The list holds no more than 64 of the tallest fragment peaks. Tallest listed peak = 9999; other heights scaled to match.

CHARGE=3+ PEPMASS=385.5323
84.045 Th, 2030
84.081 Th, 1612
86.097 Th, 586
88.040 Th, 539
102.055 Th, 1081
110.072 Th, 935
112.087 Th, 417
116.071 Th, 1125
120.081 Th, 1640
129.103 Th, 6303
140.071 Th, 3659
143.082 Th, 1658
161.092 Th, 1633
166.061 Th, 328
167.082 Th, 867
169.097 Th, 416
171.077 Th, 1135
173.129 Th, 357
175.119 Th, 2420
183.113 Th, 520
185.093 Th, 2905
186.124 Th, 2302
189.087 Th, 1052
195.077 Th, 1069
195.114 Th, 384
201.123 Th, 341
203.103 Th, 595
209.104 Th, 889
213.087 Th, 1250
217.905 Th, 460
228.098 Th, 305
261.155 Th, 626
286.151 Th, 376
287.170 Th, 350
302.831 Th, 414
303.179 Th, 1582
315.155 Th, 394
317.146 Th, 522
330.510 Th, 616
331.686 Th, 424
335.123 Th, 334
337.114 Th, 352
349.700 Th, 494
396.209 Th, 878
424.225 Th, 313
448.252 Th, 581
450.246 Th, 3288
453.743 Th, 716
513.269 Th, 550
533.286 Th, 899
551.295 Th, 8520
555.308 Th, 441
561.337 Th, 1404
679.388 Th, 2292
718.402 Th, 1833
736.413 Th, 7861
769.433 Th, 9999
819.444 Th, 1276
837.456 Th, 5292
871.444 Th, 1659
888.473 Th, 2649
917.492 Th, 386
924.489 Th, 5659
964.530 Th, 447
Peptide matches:
#1 ETSTGKTFQR: almost certain, 99%
Calculated monoisotopic mass: 1153.5728 Da; Cleavages seen: 9 of 9; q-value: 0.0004; Protein match: Ubiquitin carboxyl-terminal hydrolase 24 (USP24, Q9UPU5); Species: Homo sapiens; Observed mass: 1153.575 Da; Order not fixed by the main ion series: none
Identified fragments:
immonium E-H2O: 84.045
immonium K-NH3: 84.081
a1: 102.055
immonium R-NH3: 112.087
immonium F: 120.081
int. TS-CO: 161.092
int. TS-H2O: 171.077
y1: 175.119
int. GK: 186.124
int. TS: 189.087
a2: 203.103
b2-H2O: 213.087
y2-NH3: 286.151
int. TGK: 287.170
y2: 303.179
y5-NH3 2+: 331.686
y3: 450.246
y8-H2O 2+: 453.743
y9 2+: 513.269
y4-H2O: 533.286
y4: 551.295
y5: 679.388
y6-H2O: 718.402
y6: 736.413
y7-H2O: 819.444
y7: 837.456
y8: 924.489

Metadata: The sample is from Homo sapiens. Sample details: extract: MHC class I immunoprecipitated peptides. Was there a digestion step? No, the peptides were measured without protease treatment. Instrument: orbitrap.